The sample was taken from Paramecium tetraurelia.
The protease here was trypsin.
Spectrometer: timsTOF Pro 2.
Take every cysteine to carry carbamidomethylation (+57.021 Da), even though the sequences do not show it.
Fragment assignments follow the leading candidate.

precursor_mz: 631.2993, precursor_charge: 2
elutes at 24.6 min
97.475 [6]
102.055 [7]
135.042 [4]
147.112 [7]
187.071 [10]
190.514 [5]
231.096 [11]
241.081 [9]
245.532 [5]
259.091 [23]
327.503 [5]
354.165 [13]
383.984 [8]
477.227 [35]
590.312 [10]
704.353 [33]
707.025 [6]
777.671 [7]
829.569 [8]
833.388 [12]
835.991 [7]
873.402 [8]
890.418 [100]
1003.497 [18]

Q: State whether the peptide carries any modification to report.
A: None.

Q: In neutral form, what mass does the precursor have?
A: Computed: 1260.584 Da. Method: (m/z − 1.00728) × 2.

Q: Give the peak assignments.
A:
y(1) +K	147.112
y(4) +SNE	477.227
y(5) +I	590.312
y(6) +N	704.353
y(7) +E	833.388
y(8) +G	890.418
y(9) +L	1003.497
b(2) +EE	259.091
b(2)-H2O	241.081
b(3)-H2O	354.165
a(1)	102.055
a(2)	231.096
int(GE)	187.071

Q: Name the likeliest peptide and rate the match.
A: EELGENISNEK [99%]

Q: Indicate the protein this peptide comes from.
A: Citrate synthase (GSPATT00003286001, A0DZ50), residues 308 to 318; number of other genes with the same peptide: 1.

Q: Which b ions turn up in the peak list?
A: b2.

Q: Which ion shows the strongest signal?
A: m/z 890.418 corresponds to y(8), i.e. the last 8 residues (GENISNEK), charge 1+.